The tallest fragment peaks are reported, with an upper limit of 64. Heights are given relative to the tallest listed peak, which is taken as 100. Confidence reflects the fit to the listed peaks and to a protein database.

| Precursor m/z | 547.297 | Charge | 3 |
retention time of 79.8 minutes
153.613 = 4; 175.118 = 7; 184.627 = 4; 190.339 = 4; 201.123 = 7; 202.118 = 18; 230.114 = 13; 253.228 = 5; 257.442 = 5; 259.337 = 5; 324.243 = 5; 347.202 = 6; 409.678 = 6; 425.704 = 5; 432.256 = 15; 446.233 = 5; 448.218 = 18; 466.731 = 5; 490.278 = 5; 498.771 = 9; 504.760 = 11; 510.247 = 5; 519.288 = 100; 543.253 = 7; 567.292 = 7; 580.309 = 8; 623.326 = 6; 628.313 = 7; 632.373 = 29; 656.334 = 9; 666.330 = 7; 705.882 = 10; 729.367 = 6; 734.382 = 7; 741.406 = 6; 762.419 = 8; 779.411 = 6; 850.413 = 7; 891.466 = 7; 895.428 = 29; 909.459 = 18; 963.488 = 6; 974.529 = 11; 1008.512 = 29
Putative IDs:
1. (+57.02)-TALSHVDNLISGVTR 0.85
Mods: carbamidomethylation on the N-terminus | Chemical formula: C69H118N22O24 | Monoisotopic mass: 1638.8689 Da | Intensity explained: 63% | Order taken from the database: L3-H5, D7-N8, G12-T14
Assigned peaks: 175.118 -> y1 | 201.123 -> int. LS | 202.118 -> a2 | 230.114 -> b2 | 432.256 -> y4 | 448.218 -> b8^2 | 504.760 -> b9^2 | 519.288 -> y5 | 567.292 -> b5 | 632.373 -> y6 | 705.882 -> y13^2 | 741.406 -> y14^2 | 895.428 -> b8 | 974.529 -> y9 | 1008.512 -> b9

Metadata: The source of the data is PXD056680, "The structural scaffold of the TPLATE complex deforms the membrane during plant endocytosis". The sample analysed here came from Arabidopsis thaliana. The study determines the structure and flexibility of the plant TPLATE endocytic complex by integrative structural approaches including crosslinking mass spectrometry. The digesting enzyme was trypsin.